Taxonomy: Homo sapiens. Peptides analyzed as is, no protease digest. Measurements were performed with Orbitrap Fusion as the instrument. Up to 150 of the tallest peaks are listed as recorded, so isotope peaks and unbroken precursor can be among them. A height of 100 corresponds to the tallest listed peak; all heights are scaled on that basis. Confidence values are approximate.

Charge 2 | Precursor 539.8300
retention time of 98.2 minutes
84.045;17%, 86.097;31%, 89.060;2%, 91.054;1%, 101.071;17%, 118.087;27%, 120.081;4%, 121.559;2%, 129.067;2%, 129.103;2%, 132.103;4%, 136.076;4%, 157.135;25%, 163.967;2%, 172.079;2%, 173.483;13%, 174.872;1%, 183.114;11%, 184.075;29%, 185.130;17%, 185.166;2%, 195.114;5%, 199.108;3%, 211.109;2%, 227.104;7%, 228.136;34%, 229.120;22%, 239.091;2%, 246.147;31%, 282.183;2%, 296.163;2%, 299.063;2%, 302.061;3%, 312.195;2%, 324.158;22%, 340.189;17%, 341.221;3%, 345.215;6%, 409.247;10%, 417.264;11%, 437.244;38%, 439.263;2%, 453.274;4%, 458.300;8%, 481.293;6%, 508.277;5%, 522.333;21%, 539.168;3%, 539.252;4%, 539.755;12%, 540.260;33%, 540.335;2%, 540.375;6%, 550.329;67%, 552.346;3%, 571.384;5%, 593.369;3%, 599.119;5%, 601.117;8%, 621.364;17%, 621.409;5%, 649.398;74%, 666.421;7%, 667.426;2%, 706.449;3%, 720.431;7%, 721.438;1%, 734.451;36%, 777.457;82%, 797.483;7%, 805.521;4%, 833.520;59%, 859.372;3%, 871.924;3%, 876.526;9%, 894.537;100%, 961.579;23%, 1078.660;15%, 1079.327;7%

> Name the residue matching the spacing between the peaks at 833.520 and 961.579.
The step is 128.059; glutamine (Q) has residue mass 128.059 and matches it.

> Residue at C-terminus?
Residue: valine (V).

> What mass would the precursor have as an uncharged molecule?
Multiplying (m/z − 1.00728) by 2 gives a neutral mass of 1077.645 Da.

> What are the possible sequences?
ALPPELLVQV, 99%

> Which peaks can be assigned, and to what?
  118.087 y1
  246.147 y2
  345.215 y3
  458.300 y4
  571.384 y5
  797.483 y7
  894.537 y8
  185.130 b2
  282.183 b3
  508.277 b5
  621.364 b6
  734.451 b7
  833.520 b8
  961.579 b9
  228.136 y2-H2O
  229.120 y2-NH3
  876.526 y8-H2O
  157.135 a2
  593.369 a6
  805.521 a8
  1078.660 parent
  195.114 internal PP
  199.108 internal PE-CO
  227.104 internal PE
  324.158 internal PPE
  340.189 internal PEL
  341.221 internal LVQ
  437.244 internal LPPE
  453.274 internal PELL
  550.329 internal PPELL
  552.346 internal PELLV
  649.398 internal PPELLV
  84.045 imm E-H2O
  86.097 imm L/I
  101.071 imm Q

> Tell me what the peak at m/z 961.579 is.
At m/z 961.579 the ion is b9, which denotes the first 9 residues (ALPPELLVQ), charge 1+.

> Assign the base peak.
m/z 894.537, ion y8, the last 8 residues (PPELLVQV), charge 1+.